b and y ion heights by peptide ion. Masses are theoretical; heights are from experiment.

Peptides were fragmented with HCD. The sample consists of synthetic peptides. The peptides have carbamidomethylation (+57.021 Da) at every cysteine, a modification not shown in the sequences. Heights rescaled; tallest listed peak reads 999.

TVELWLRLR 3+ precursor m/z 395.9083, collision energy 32
175.119 [310] = y1
201.123 [200] = b2
279.198 [20] = y4++
288.203 [70] = y2
372.237 [100] = y5++
428.779 [310] = y6++
493.301 [999] = y7++
542.835 [260] = y8++
557.388 [20] = y4
743.468 [40] = y5

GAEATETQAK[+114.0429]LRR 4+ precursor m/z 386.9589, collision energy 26
129.066 [240] = b2
175.119 [40] = y1
222.656 [10] = y3++
258.108 [80] = b3
329.146 [40] = b4
329.533 [50] = y7+++
343.725 [80] = y4++
379.243 [599] = y5++
406.230 [60] = y9+++
429.909 [20] = y10+++
430.193 [50] = b5
443.272 [689] = y6++
493.796 [999] = y7++
558.318 [480] = y8++
559.236 [20] = b6
608.841 [340] = y9++
644.360 [70] = y10++
660.284 [10] = b7

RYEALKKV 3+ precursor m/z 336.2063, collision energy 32
118.086 [50] = y1
244.184 [40] = y4++
246.181 [430] = y2
279.702 [30] = y5++
320.172 [829] = b2
374.276 [250] = y3
445.266 [30] = b7++
449.214 [999] = b3
487.360 [70] = y4
520.251 [480] = b4
558.397 [20] = y5
633.336 [230] = b5
761.430 [210] = b6

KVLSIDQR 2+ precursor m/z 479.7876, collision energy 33
175.119 [57] = y1
228.171 [71] = b2
303.178 [813] = y2
341.255 [43] = b3
418.204 [43] = y3
531.289 [43] = y4
618.321 [385] = y5
656.398 [57] = b6
731.405 [999] = y6
830.473 [400] = y7

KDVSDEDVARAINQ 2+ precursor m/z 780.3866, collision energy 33
147.076 [390] = y1
244.129 [682] = b2
261.119 [524] = y2
343.198 [670] = b3
374.203 [37] = y3
430.230 [158] = b4
445.241 [37] = y4
545.257 [341] = b5
558.270 [122] = b10++
593.789 [244] = b11++
601.342 [244] = y5
650.331 [292] = b12++
658.826 [12] = y12++
672.379 [463] = y6
674.299 [85] = b6
707.352 [439] = b13++
771.447 [609] = y7
789.326 [231] = b7
886.474 [500] = y8
888.395 [85] = b8
959.432 [49] = b9
1015.517 [609] = y9
1115.533 [73] = b10
1130.544 [463] = y10
1186.570 [61] = b11
1217.576 [999] = y11
1299.654 [171] = b12
1316.644 [439] = y12
1413.697 [61] = b13
1431.671 [341] = y13

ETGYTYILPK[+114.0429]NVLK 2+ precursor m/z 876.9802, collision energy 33
147.113 [40] = y1
231.098 [50] = b2
260.197 [40] = y2
288.119 [80] = b3
451.182 [30] = b4
463.295 [10] = y7++
473.308 [90] = y4
552.230 [30] = b5
715.293 [50] = b6
715.446 [50] = y5
812.499 [999] = y6
828.377 [20] = b7
925.583 [490] = y7
1038.667 [250] = y8
1201.730 [180] = y9
1302.778 [180] = y10
1522.863 [10] = y12

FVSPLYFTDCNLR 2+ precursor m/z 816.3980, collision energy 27
175.119 [60] = y1
247.144 [370] = b2
288.203 [20] = y2
334.176 [240] = b3
402.246 [30] = y3
431.229 [20] = b4
544.313 [50] = b5
544.745 [40] = y8++
562.277 [110] = y4
601.287 [30] = y9++
649.814 [999] = y10++
677.304 [130] = y5
693.330 [739] = y11++
707.376 [90] = b6
778.351 [420] = y6
925.420 [839] = y7
1088.483 [719] = y8
1201.567 [180] = y9
1298.620 [559] = y10
1385.652 [410] = y11

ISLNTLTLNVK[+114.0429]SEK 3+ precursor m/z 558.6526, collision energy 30
147.113 [160] = y1
201.123 [529] = b2
276.155 [90] = y2
303.166 [20] = y4++
314.207 [20] = b3
352.701 [50] = y5++
363.187 [410] = y3
409.722 [70] = y6++
428.250 [70] = b4
466.264 [120] = y7++
516.788 [90] = y8++
529.298 [230] = b5
573.330 [90] = y9++
605.325 [809] = y4
623.854 [120] = y10++
642.382 [70] = b6
656.385 [20] = b11++
680.875 [150] = y11++
704.394 [450] = y5
737.417 [130] = y12++
743.430 [80] = b7
764.422 [30] = b13++
780.933 [220] = y13++
818.437 [989] = y6
856.514 [10] = b8
931.521 [509] = y7
970.557 [30] = b9
1032.568 [999] = y8
1145.652 [240] = y9
1246.700 [140] = y10
1360.743 [40] = y11

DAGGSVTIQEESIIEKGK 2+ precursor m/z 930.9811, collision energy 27
147.113 [222] = y1
204.134 [333] = y2
332.229 [333] = y3
388.146 [222] = b5
461.272 [333] = y4
487.215 [222] = b6
574.356 [333] = y5
588.262 [222] = b7
687.877 [222] = y12++
701.346 [222] = b8
737.412 [222] = y13++
774.472 [222] = y7
809.438 [111] = y15++
837.949 [555] = y16++
873.468 [222] = y17++
903.515 [111] = y8
1032.557 [555] = y9
1160.616 [777] = y10
1174.522 [111] = b12
1273.700 [555] = y11
1374.747 [999] = y12

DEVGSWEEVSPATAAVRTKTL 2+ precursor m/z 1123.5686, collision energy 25
245.077 [140] = b2
344.145 [90] = b3
361.245 [60] = y3
401.167 [90] = b4
462.292 [70] = y4
488.199 [150] = b5
618.393 [210] = y5
674.278 [120] = b6
717.462 [120] = y6
786.933 [40] = y15++
788.499 [200] = y7
803.321 [180] = b7
859.536 [150] = y8
879.973 [250] = y16++
923.489 [160] = y17++
932.363 [280] = b8
952.000 [380] = y18++
960.584 [120] = y9
1001.534 [390] = y19++
1007.497 [120] = b19++
1031.432 [280] = b9
1031.621 [30] = y10
1058.021 [410] = b20++
1066.055 [370] = y20++
1118.464 [240] = b10
1128.674 [999] = y11
1215.706 [909] = y12
1314.774 [220] = y13
1443.817 [120] = y14
1572.859 [50] = y15

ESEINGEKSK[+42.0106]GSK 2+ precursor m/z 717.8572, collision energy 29
147.113 [110] = y1
291.166 [160] = y3
346.124 [500] = b3
488.757 [130] = y9++
545.299 [420] = y10++
548.304 [330] = y5
609.820 [400] = y11++
653.336 [190] = y12++
676.399 [200] = y6
862.463 [500] = y8
976.506 [999] = y9
1089.590 [110] = y10